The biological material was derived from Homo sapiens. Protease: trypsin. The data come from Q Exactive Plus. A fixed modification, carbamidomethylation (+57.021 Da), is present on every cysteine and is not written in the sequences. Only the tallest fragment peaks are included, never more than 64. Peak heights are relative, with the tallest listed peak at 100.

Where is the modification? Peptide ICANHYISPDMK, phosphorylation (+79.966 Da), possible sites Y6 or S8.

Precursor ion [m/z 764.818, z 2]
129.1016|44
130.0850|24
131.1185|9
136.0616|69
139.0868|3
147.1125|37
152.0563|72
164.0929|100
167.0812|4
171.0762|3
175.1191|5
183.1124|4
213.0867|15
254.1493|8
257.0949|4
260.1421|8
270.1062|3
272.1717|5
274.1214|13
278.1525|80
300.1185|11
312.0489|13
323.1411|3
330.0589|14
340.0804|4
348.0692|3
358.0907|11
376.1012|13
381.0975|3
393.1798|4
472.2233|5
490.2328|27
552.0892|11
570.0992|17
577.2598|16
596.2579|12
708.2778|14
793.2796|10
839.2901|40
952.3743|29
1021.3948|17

ion(s): b6 at 839.2901 and b7 at 952.3743 | fits: Y6 | does not fit: S8. Y6 carries the modification: ICANHY(+79.97)ISPDMK.

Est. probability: 0.99
Ion assignments: 129.1016 [y1-H2O]; 130.0850 [y1-NH3]; 147.1125 [y1]; 213.0867 [PD internal]; 260.1421 [y2-H2O]; 274.1214 [b2]; 278.1525 [y2]; 300.1185 [SPD internal]; 381.0975 [HY(+79.97) internal]; 393.1798 [y3]; 472.2233 [y4-H2O]; 490.2328 [y4]; 577.2598 [y5]; 596.2579 [b5]; 708.2778 [y11++]; 839.2901 [b6]; 952.3743 [b7]; 1021.3948 [b8-H2O]